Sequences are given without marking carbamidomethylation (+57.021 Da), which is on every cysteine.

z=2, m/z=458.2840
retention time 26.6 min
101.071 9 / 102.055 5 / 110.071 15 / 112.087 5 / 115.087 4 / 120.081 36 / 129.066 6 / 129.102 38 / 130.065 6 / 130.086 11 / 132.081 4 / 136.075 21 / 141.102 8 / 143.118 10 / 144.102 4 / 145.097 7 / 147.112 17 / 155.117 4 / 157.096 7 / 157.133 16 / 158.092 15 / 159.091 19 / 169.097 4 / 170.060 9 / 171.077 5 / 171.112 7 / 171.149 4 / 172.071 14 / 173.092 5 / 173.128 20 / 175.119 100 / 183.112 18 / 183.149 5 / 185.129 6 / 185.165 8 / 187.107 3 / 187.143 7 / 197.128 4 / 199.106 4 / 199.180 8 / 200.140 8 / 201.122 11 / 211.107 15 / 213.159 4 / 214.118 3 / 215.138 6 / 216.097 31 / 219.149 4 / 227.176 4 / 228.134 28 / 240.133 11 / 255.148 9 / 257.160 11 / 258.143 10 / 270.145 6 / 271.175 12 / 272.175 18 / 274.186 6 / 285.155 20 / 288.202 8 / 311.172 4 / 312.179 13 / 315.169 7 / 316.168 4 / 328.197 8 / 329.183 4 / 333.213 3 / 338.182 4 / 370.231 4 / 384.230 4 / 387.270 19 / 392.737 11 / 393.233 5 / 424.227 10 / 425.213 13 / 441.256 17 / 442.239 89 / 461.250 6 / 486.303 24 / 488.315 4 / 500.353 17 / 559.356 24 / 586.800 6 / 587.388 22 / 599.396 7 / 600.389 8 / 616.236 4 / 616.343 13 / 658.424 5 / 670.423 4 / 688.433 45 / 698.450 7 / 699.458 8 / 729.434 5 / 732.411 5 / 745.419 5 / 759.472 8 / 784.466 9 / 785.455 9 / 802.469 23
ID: LNTSILVR (0.99)
Modified residues: none | Theoretical neutral mass: 914.5549 Da | Share of listed intensity explained: 29% | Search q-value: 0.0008 | Precursor neutral mass: 914.553 Da
Fragment assignments:
  175.119 y1
  274.186 y2
  387.270 y3
  500.353 y4
  587.388 y5
  688.433 y6
  802.469 y7
  228.134 b2
  329.183 b3
  158.092 y1-NH3
  257.160 y2-NH3
  670.423 y6-H2O
  784.466 y7-H2O
  785.455 y7-NH3
  392.737 y7-H2O++
  211.107 b2-NH3
  311.172 b3-H2O
  200.140 a2
  112.087 imm R-NH3

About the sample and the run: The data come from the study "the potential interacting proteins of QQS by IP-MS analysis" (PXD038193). The sample derives from Arabidopsis thaliana. Sample conditions: material: anthers; time: flower stage 12-15; genotype: wild type; extract: anti-FLAG immunoprecipitation. Proteins were subjected to digestion with trypsin. Instrument: LTQ, HCD.